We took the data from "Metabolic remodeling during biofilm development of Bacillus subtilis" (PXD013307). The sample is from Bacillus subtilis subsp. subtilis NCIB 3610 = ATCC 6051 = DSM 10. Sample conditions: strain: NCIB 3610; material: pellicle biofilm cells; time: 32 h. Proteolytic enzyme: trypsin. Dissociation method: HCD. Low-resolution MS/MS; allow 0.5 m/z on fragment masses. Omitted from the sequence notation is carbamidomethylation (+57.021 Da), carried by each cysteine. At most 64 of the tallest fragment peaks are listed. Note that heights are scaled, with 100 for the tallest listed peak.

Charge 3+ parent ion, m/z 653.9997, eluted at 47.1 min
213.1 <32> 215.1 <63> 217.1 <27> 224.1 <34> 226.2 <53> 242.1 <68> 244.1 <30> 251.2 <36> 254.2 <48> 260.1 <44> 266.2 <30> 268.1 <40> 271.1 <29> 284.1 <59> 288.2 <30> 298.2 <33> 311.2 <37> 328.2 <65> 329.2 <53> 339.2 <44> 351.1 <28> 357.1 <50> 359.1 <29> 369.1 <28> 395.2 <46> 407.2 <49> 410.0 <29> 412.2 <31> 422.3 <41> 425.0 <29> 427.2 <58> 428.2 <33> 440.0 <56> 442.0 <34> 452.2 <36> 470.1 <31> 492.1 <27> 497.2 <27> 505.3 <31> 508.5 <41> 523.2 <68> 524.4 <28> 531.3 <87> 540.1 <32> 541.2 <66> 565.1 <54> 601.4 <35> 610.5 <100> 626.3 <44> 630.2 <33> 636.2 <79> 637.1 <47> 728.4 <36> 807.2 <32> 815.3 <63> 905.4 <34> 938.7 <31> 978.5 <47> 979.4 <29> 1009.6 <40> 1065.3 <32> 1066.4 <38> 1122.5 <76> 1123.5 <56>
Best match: DVIVIGGGDTGADCVATALR
Assignment confidence: 99%
Alternatives: none
Mods: only the fixed ones
Elemental formula: C81H138N24O30S
Monoisotopic mass: 1958.9731 Da
Mass error: +2.1 ppm
Cleavages seen: 8 of 19
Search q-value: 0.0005
From protein: Glutamate synthase [NADPH] small chain (gltB, O34399)
Position in protein: 294-313
Residues whose order the peaks leave open: D1-V2, I5-A12, D13-C14, A16-T17, L19-R20
Annotation: b(2) = 215.1, y(2)-NH3 = 271.1, y(2) = 288.2, b(3) = 328.2, y(3) = 359.1, b(4) = 427.2, y(5) = 531.3, y(6) = 630.2, y(8) = 905.4